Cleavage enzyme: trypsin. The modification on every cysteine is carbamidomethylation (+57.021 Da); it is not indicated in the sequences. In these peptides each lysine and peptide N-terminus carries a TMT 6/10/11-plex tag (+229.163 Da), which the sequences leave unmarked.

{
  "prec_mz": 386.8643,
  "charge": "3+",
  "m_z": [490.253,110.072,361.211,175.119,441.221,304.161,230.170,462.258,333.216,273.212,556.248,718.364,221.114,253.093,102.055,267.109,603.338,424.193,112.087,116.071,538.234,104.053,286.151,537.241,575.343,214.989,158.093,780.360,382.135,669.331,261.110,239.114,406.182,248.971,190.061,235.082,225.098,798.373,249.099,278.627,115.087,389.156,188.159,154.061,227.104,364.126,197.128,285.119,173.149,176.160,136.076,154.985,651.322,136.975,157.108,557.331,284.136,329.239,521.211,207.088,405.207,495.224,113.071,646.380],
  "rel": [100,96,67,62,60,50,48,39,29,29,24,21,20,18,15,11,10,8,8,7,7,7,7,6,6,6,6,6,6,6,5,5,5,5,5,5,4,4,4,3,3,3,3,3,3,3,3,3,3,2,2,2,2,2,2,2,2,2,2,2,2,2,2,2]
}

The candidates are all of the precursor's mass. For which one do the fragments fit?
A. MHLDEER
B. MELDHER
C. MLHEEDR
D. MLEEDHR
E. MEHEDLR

Final answer: B, MELDHER. The b and y ions that match come to 4 for A, 12 for B, 3 for C, 6 for D and 5 for E.

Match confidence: near certain
Annotation:
immonium E 102.055
immonium M 104.053
immonium H 110.072
immonium R-NH3 112.087
y1-H2O+ 157.108
y1-NH3+ 158.093
y1+ 175.119
y3++ 221.114
int DH-CO 225.098
intact tag 230.170
int HE-CO 239.114
int HE-H2O 249.099
int DH 253.093
int HE 267.109
y4++ 278.627
y2-H2O+ 286.151
y2+ 304.161
a1+ 333.216
b1+ 361.211
int DHE-H2O 364.126
int DHE 382.135
y3-NH3+ 424.193
y3+ 441.221
a2+ 462.258
b2+ 490.253
int ELDH 495.224
y4-H2O+ 538.234
y4+ 556.248
a3+ 575.343
b3+ 603.338
y5-H2O+ 651.322
y5+ 669.331
b4+ 718.364
y6-H2O+ 780.360
y6+ 798.373